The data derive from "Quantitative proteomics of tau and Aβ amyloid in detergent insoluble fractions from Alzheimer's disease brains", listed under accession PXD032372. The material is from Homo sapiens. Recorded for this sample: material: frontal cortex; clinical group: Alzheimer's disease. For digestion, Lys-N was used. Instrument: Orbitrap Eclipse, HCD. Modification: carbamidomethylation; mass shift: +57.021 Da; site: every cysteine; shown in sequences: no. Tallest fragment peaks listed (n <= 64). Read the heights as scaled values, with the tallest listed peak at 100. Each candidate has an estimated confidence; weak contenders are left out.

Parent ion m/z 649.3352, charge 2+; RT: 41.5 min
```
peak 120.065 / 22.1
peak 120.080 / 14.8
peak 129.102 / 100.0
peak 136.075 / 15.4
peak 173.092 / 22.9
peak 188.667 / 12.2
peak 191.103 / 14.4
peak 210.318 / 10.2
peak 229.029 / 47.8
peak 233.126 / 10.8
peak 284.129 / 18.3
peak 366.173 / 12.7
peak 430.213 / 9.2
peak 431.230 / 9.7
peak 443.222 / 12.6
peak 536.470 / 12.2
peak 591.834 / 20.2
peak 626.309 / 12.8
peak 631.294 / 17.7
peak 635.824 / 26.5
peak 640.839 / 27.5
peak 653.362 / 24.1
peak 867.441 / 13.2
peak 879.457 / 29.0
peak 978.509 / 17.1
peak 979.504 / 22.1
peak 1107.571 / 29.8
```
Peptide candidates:
1. KPGLEQPEVEAT - 90%
PTMs: none
Calculated monoisotopic mass: 1296.6561 Da
Mass error: -0.2 ppm
Species: Homo sapiens
Precursor neutral mass: 1296.656 Da
Stretches of unproven order: K1-Q6, P7-E8, V9-E10
Annotation:
ion	m/z
y1	120.065
y2-H2O	173.092
y2	191.103
b8-H2O++	431.230
b6	653.362
b8	879.457
b10	1107.571